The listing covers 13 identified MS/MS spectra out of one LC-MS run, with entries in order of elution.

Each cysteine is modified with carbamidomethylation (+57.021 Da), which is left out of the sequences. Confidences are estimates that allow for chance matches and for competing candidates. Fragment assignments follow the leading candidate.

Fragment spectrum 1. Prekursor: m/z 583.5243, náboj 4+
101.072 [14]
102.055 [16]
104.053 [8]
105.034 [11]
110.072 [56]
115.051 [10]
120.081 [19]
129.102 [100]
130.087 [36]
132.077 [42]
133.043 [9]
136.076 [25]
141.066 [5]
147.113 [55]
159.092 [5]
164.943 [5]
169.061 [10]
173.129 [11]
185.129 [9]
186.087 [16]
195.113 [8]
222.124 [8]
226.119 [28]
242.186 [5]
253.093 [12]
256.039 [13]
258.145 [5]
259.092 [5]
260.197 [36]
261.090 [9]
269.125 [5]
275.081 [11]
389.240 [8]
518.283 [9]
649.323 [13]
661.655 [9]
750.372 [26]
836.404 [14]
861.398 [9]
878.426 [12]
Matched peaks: 101.072 [Imm-Q] | 102.055 [Imm-E] | 104.053 [Imm-M] | 110.072 [Imm-H] | 129.102 [y1-H2O+] | 130.087 [y1-NH3+] | 133.043 [Imm-C(cam)] | 147.113 [y1+] | 186.087 [GQ internal] | 242.186 [y2-H2O+] | 253.093 [HD internal] | 259.092 [EE internal] | 260.197 [y2+] | 261.090 [ME internal] | 275.081 [b2+] | 389.240 [y3+] | 518.283 [y4+] | 649.323 [y5+] | 750.372 [y6+] | 836.404 [y14++] | 861.398 [y7-NH3+] | 878.426 [y7+]
Best hit: NCGQTVHDEVANKQTMEELK (very likely, 90%)
Modifications: only the fixed ones; Mass error: +2.1 ppm; Taxon: Mus musculus; Residues the ladder does not order: N1-C2, G3-V6, H7-K13

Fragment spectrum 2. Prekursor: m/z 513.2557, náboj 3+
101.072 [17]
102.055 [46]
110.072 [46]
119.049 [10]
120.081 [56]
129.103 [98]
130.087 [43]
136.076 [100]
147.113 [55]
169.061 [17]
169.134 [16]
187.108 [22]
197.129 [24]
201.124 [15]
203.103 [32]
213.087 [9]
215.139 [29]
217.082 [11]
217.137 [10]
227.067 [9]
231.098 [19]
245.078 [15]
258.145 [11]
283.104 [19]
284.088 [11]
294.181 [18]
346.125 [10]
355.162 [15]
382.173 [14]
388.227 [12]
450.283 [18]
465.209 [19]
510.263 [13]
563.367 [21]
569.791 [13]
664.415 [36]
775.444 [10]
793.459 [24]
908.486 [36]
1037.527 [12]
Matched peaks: 101.072 [a1+] | 102.055 [Imm-E] | 120.081 [Imm-F] | 129.103 [y1-H2O+] | 130.087 [y1-NH3+] | 147.113 [y1+] | 169.061 [b2-NH3+] | 197.129 [TI-H2O internal] | 201.124 [VT internal] | 203.103 [TE-CO internal] | 213.087 [TE-H2O internal] | 215.139 [TI internal] | 217.082 [ED-CO internal] | 227.067 [ED-H2O internal] | 231.098 [TE internal] | 245.078 [ED internal] | 283.104 [b3-H2O+] | 284.088 [b3-NH3+] | 294.181 [y2+] | 346.125 [TED internal] | 382.173 [b4-H2O+] | 388.227 [y6-H2O++] | 450.283 [y3+] | 510.263 [y8-H2O++] | 563.367 [y4+] | 569.791 [y9++] | 664.415 [y5+] | 775.444 [y6-H2O+] | 793.459 [y6+] | 908.486 [y7+] | 1037.527 [y8+]
Best hit: QGDVTEDETIRFK (near certain, 99%)
Modifications: none; Mass error: +2.1 ppm; Taxon: Mus musculus; Residues the ladder does not order: Q1-V4

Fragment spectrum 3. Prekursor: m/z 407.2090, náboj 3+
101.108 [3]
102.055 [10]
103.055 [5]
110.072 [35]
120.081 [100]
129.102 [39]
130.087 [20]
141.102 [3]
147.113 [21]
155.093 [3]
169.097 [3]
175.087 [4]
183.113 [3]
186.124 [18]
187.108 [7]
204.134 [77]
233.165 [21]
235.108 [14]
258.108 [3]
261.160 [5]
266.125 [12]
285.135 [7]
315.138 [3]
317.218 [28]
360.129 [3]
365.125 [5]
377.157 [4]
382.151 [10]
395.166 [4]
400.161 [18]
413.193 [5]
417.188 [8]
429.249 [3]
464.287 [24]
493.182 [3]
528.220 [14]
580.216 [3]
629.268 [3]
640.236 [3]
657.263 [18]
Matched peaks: 101.108 [Imm-K] | 102.055 [Imm-E] | 110.072 [Imm-H] | 120.081 [Imm-F] | 129.102 [y1-H2O+] | 130.087 [y1-NH3+] | 147.113 [y1+] | 186.124 [y2-H2O+] | 187.108 [y2-NH3+] | 204.134 [y2+] | 233.165 [FL-CO internal] | 235.108 [a2+] | 258.108 [QE internal] | 261.160 [FL internal] | 266.125 [HQ internal] | 285.135 [FH internal] | 317.218 [y3+] | 377.157 [HQE-H2O internal] | 382.151 [b3-H2O+] | 395.166 [HQE internal] | 400.161 [b3+] | 413.193 [FHQ internal] | 464.287 [y4+] | 528.220 [b4+] | 629.268 [a5+] | 640.236 [b5-NH3+] | 657.263 [b5+]
Best hit: DFHQEVFLGK (near certain, 99%)
Modifications: none; Mass error: +1.5 ppm; Taxon: Mus musculus; Residues the ladder does not order: D1-H3

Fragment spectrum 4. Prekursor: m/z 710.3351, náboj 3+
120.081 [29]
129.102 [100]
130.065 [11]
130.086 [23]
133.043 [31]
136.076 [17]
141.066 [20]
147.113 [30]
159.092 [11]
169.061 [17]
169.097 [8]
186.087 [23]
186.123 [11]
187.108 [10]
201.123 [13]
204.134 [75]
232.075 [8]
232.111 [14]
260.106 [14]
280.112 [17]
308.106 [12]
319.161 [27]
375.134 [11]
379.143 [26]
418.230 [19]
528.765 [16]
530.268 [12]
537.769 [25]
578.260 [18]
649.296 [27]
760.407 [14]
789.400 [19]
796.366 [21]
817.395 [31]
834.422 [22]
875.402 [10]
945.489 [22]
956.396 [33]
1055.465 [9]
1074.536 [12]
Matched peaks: 120.081 [Imm-F] | 129.102 [y1-H2O+] | 130.086 [y1-NH3+] | 133.043 [Imm-C(cam)] | 147.113 [y1+] | 159.092 [Imm-W] | 169.061 [b2-NH3+] | 186.087 [b2+] | 186.123 [y2-H2O+] | 187.108 [y2-NH3+] | 204.134 [y2+] | 232.075 [AC internal] | 232.111 [VC-CO internal] | 260.106 [VC internal] | 280.112 [CF-CO internal] | 308.106 [CF internal] | 319.161 [y3+] | 375.134 [CVD internal] | 379.143 [CFA internal] | 418.230 [y4+] | 528.765 [b9-H2O++] | 530.268 [b5+] | 537.769 [b9++] | 578.260 [y5+] | 649.296 [y6+] | 789.400 [a7+] | 796.366 [y7+] | 817.395 [b7+] | 945.489 [b8+] | 956.396 [y8+] | 1055.465 [y9+] | 1074.536 [b9+]
Best hit: ANSTRTWKEVCFACVDGK (near certain, 99%)
Modifications: only the fixed ones; Mass error: +0.2 ppm; Residues the ladder does not order: A1-N2, S3-R5, T6-W7

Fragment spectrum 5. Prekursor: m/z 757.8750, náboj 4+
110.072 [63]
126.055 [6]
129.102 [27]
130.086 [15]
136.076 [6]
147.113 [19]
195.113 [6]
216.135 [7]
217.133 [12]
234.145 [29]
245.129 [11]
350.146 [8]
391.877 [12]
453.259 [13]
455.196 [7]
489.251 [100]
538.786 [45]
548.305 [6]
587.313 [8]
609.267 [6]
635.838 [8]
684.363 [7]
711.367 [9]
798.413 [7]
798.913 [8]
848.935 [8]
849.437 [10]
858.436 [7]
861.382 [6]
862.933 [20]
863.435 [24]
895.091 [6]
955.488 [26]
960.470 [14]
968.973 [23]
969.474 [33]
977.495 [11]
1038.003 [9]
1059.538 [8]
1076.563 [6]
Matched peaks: 110.072 [Imm-H] | 129.102 [y1-H2O+] | 130.086 [y1-NH3+] | 136.076 [Imm-Y] | 147.113 [y1+] | 195.113 [PP internal] | 216.135 [y2-H2O+] | 217.133 [PF-CO internal] | 234.145 [y2+] | 245.129 [PF internal] | 350.146 [PDH internal] | 391.877 [b9+++] | 455.196 [PPME internal] | 489.251 [b7++] | 538.786 [b8++] | 548.305 [y5+] | 587.313 [b9++] | 609.267 [PFYSN internal] | 635.838 [b10++] | 684.363 [b11++] | 711.367 [y6+] | 798.413 [b13++] | 798.913 [b13++ isotope] | 858.436 [y7+] | 862.933 [b14++] | 863.435 [b14++ isotope] | 955.488 [y8+] | 960.470 [b7-NH3+] | 968.973 [b16++] | 969.474 [b16++ isotope] | 977.495 [b7+] | 1059.538 [b8-NH3+] | 1076.563 [b8+]
Best hit: IWRRSYDVPPPPMEPDHPFYSNISK (near certain, 99%)
Modifications: none; Mass error: +0.2 ppm; Taxon: Mus musculus; Residues the ladder does not order: I1-D7, P12-M13, P15-D16, S21-I23

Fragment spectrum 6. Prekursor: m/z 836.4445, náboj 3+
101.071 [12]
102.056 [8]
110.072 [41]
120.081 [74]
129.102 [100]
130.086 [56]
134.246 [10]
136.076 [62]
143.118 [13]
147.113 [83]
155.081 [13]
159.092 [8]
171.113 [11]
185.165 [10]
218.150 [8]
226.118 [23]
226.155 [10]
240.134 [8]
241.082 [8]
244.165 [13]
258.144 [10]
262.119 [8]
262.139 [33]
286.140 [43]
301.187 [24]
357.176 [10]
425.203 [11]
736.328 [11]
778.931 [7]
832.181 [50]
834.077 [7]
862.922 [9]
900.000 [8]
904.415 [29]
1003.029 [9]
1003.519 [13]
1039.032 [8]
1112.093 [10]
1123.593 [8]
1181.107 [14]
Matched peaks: 102.056 [Imm-E] | 110.072 [Imm-H] | 120.081 [Imm-F] | 129.102 [y1-H2O+] | 130.086 [y1-NH3+] | 136.076 [Imm-Y] | 143.118 [GL-CO internal] | 147.113 [y1+] | 171.113 [GL internal] | 258.144 [a3+] | 262.119 [FN internal] | 262.139 [y2+] | 286.140 [b3+] | 357.176 [b4+] | 425.203 [y3+] | 1123.593 [b19++] | 1181.107 [b20++]
Best hit: DGLAFNALIHRHRPELIEYDK (very likely, 90%)
Modifications: none; Mass error: +1.4 ppm; Taxon: Mus musculus; Residues the ladder does not order: D1-L3, F5-E18

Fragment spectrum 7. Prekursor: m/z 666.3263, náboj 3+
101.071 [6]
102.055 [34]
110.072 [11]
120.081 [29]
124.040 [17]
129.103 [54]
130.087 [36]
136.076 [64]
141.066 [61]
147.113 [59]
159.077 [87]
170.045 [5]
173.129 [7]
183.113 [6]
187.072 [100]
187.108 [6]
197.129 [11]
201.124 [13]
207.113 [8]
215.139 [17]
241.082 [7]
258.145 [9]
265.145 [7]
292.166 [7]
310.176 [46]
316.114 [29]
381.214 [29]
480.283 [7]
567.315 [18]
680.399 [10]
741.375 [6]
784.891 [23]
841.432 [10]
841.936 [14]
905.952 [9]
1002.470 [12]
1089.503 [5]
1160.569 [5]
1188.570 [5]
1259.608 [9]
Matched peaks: 102.055 [Imm-E] | 129.103 [y1-H2O+] | 130.087 [y1-NH3+] | 136.076 [Imm-Y] | 147.113 [y1+] | 159.077 [a2+] | 173.129 [LS-CO internal] | 183.113 [LS-H2O internal] | 187.072 [b2+] | 187.108 [SV internal] | 201.124 [LS internal] | 258.145 [SVA internal] | 292.166 [y2-H2O+] | 310.176 [y2+] | 316.114 [b3+] | 381.214 [y3+] | 480.283 [y4+] | 567.315 [y5+] | 680.399 [y6+] | 741.375 [y12++] | 784.891 [y13++] | 841.432 [y14++] | 841.936 [y14++ isotope] | 905.952 [y15++]
Best hit: GEELSCEERNLLSVAYK (near certain, 99%)
Modifications: only the fixed ones; Mass error: -0.0 ppm; Taxon: Mus musculus; Residues the ladder does not order: G1-E2, C6-L11

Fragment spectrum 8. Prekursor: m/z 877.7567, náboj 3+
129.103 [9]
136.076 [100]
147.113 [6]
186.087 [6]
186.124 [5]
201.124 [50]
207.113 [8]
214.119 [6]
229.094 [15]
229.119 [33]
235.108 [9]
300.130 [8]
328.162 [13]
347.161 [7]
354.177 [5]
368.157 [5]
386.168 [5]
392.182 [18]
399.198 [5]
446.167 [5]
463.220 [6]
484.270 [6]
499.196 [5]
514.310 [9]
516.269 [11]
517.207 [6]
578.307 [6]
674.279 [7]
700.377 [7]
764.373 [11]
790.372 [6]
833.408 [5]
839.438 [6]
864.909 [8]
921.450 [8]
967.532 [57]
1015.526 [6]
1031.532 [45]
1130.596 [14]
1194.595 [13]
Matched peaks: 129.103 [y1-H2O+] | 136.076 [Imm-Y] | 147.113 [y1+] | 186.087 [AN internal] | 186.124 [NV-CO internal] | 201.124 [a2+] | 207.113 [YA-CO internal] | 214.119 [NV internal] | 229.094 [NN internal] | 229.119 [b2+] | 235.108 [YA internal] | 300.130 [ANN internal] | 328.162 [NNV internal] | 392.182 [b3+] | 399.198 [ANNV internal] | 463.220 [b4+] | 484.270 [y9-CH4SO++] | 514.310 [y4-CH4SO+] | 516.269 [y9++] | 578.307 [y4+] | 674.279 [b6-NH3+] | 700.377 [y6-CH4SO+] | 764.373 [y6+] | 790.372 [b7+] | 864.909 [y16++] | 921.450 [y17++] | 967.532 [y9-CH4SO+] | 1031.532 [y9+] | 1130.596 [y10-CH4SO+] | 1194.595 [y10+]
Best hit: DLYANNVLSGGTTMYPGIADRM[+15.9949]QK (very likely, 90%)
Modifications: oxidation on M22; Mass error: +0.5 ppm; Residues the ladder does not order: D1-L2, N5-V7, S9-M14, P16-I18, A19-D20, R21-Q23

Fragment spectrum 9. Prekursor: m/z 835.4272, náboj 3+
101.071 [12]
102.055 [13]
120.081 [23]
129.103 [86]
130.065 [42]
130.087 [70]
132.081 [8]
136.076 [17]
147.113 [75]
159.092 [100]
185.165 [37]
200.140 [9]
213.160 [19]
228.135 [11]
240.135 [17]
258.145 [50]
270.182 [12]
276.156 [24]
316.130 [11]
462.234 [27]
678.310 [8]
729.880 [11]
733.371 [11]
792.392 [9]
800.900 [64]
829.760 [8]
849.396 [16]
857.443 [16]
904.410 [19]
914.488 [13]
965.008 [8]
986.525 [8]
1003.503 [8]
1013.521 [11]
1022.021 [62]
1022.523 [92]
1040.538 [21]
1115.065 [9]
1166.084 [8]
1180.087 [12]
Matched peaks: 101.071 [Imm-Q] | 102.055 [Imm-E] | 129.103 [y1-H2O+] | 130.087 [y1-NH3+] | 147.113 [y1+] | 159.092 [Imm-W] | 185.165 [a2+] | 200.140 [VQ-CO internal] | 213.160 [b2+] | 228.135 [VQ internal] | 258.145 [y2-H2O+] | 276.156 [y2+] | 316.130 [WE internal] | 462.234 [y3+] | 678.310 [y5+] | 792.392 [b14-NH3++] | 800.900 [b14++] | 857.443 [b15++] | 1022.021 [b18++] | 1022.523 [b9-H2O+] | 1040.538 [b9+] | 1115.065 [b19++]
Best hit: IVQEDRAVESRTTDLLTDWEK (very likely, 90%)
Modifications: none; Mass error: +1.7 ppm; Taxon: Mus musculus; Residues the ladder does not order: I1-V2, Q3-E9, S10-D14, T17-D18

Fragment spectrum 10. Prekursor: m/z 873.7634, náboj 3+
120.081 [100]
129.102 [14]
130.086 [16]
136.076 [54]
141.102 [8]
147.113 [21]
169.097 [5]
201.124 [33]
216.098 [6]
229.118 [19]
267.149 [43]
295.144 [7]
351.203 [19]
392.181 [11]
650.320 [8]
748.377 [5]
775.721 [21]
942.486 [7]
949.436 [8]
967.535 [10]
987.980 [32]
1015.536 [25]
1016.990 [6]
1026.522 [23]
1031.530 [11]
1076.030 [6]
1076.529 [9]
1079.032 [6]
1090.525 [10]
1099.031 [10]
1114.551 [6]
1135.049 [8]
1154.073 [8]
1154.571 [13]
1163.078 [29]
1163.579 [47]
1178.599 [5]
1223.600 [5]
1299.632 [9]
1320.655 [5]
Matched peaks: 120.081 [Imm-F] | 129.102 [y1-H2O+] | 130.086 [y1-NH3+] | 136.076 [Imm-Y] | 141.102 [PA-CO internal] | 147.113 [y1+] | 169.097 [PA internal] | 201.124 [TV internal] | 267.149 [a2+] | 295.144 [b2+] | 351.203 [y3+] | 650.320 [y11++] | 775.721 [y21+++] | 942.486 [y16++] | 1079.032 [y19++] | 1114.551 [y20++] | 1135.049 [b20++] | 1154.073 [y21-H2O++] | 1154.571 [y21-H2O++ isotope] | 1163.078 [y21++] | 1163.579 [y21++ isotope] | 1299.632 [y11+] | 1320.655 [b12+]
Best hit: FFPASADRTVIDYNGERTLDGFK (very likely, 90%)
Modifications: none; Mass error: -3.1 ppm; Taxon: Mus musculus; Residues the ladder does not order: S5-D7, R8-D12, Y13-D20, G21-F22
Likely interfering peptide: DLYANTVLSGGTTM[+15.9949]YPGIADRMQK [z=3] - 229.118 [b2+] | 392.181 [b3+] | 748.377 [y6+] | 1015.536 [y9+] | 1178.599 [y10+]

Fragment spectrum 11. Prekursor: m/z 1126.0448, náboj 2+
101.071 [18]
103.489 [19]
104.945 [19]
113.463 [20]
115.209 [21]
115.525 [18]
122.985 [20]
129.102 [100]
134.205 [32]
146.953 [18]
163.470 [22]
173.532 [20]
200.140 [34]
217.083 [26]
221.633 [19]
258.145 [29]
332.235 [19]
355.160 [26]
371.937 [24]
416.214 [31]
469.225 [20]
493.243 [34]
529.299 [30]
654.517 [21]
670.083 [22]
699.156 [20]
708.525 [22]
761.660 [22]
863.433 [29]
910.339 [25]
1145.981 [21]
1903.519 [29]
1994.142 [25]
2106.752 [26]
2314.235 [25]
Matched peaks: 101.071 [Imm-Q] | 129.102 [y1-H2O+] | 200.140 [b2+] | 258.145 [y2-NH3+] | 416.214 [b4+] | 493.243 [y4+] | 529.299 [b5+] | 863.433 [y8+]
Best hit: AKTDLPTWSAAMDAGLESMQK (very likely, 90%)
Modifications: none; Mass error: +4.0 ppm; Taxon: Mus musculus; Residues the ladder does not order: A1-K2, T3-D4, P6-D13, A14-E17, S18-K21

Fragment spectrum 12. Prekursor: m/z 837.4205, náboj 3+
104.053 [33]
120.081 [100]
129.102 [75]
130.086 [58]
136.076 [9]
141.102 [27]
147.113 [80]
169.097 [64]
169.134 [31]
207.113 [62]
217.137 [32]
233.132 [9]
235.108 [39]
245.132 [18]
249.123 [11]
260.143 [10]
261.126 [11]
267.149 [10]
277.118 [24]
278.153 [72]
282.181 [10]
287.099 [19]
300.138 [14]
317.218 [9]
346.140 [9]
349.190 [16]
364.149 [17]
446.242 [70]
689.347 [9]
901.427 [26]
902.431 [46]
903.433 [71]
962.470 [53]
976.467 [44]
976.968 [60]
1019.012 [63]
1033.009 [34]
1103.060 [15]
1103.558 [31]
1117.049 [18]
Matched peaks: 104.053 [Imm-M] | 120.081 [Imm-F] | 129.102 [y1-H2O+] | 130.086 [y1-NH3+] | 141.102 [PA-CO internal] | 147.113 [y1+] | 169.097 [PA internal] | 217.137 [a2+] | 245.132 [b2+] | 249.123 [FE-CO internal] | 260.143 [y2-H2O+] | 261.126 [y2-NH3+] | 277.118 [FE internal] | 278.153 [y2+] | 282.181 [LPA internal] | 300.138 [PAM internal] | 349.190 [y3+] | 446.242 [y4+] | 976.467 [b18++] | 976.968 [b18++ isotope] | 1033.009 [b19++] | 1117.049 [b21++]
Best hit: LMFEELRNACRGGGVGGFLPAMK (very likely, 90%)
Modifications: only the fixed ones; Mass error: +0.2 ppm; Taxon: Mus musculus; Residues the ladder does not order: L1-M2, F3-F18
Likely interfering peptide: SFEFFLPDNEEGLK [z=2] - 235.108 [b2+] | 317.218 [y3+] | 364.149 [b3+] | 689.347 [y6+] | 901.427 [y8+]

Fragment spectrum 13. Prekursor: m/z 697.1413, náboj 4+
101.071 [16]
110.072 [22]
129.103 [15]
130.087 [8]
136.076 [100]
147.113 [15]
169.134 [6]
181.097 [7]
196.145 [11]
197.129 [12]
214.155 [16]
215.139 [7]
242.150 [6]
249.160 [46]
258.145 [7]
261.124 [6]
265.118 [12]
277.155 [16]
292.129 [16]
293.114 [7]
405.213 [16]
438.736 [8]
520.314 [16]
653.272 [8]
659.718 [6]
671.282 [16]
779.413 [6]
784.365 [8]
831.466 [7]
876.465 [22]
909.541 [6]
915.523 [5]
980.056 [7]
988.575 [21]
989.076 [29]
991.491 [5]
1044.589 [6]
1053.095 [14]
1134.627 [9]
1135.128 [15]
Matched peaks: 101.071 [Imm-Q] | 110.072 [Imm-H] | 129.103 [y1-H2O+] | 130.087 [y1-NH3+] | 136.076 [Imm-Y] | 147.113 [y1+] | 214.155 [QI-CO internal] | 242.150 [QI internal] | 249.160 [a2+] | 258.145 [y2-H2O+] | 265.118 [YE-CO internal] | 277.155 [b2+] | 292.129 [YQ internal] | 293.114 [YE internal] | 405.213 [b3+] | 909.541 [y15++] | 980.056 [y17-NH3++] | 988.575 [y17++] | 989.076 [y17++ isotope] | 1044.589 [y18-NH3++] | 1053.095 [y18++] | 1134.627 [y19++] | 1135.128 [y19++ isotope]
Best hit: IYQIYEGTAQIQRLIIAREHIEK (very likely, 90%)
Modifications: none; Mass error: +2.7 ppm; Taxon: Mus musculus; Residues the ladder does not order: I1-Y2, G7-T8, A9-E22
Likely interfering peptide: HSVESMITTLDPGMAPYIK [z=3] - 520.314 [y4+] | 671.282 [b6+] | 779.413 [y7+] | 784.365 [b7+] | 876.465 [y8+] | 991.491 [y9+]

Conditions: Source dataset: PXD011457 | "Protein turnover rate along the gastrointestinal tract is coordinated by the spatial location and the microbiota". The sample analysed here came from Mus musculus. Recorded for this sample: fraction: SAX fraction pH 3. Peptides were produced with trypsin as the protease. Fragmentation used: HCD.